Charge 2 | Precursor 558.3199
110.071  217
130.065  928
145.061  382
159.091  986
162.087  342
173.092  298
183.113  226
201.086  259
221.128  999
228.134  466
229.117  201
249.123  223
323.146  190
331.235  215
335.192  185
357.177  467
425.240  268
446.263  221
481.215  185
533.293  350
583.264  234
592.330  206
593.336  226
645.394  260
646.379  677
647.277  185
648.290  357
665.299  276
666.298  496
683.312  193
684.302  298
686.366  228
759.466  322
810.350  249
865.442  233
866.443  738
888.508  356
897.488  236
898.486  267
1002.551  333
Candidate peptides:
1. INEILSN[Deamidated]ALK (99%)
Mods: deamidation on N7
Chemical formula: C49H86N12O17
Cleavages seen: 7 of 9
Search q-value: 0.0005
Taxon: Mus musculus
Precursor neutral mass: 1114.625 Da
What each peak is: y3 at 331.24, y4 at 446.26, y5 at 533.29, y6 at 646.38, y7 at 759.47, y8 at 888.51, y9 at 1002.55, b2 at 228.13, b3 at 357.18

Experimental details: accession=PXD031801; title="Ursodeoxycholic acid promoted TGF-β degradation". The sample was prepared from Mus musculus. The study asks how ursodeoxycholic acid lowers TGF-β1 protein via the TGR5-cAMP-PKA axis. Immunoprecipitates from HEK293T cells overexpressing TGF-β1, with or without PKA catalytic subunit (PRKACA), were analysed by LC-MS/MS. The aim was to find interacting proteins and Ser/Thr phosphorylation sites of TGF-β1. Sample conditions: strain: HEK293T; material: immunoprecipitate from cells. Digestion enzyme: trypsin. The measurements used Orbitrap Fusion Lumos as the mass spectrometer and HCD for fragmentation.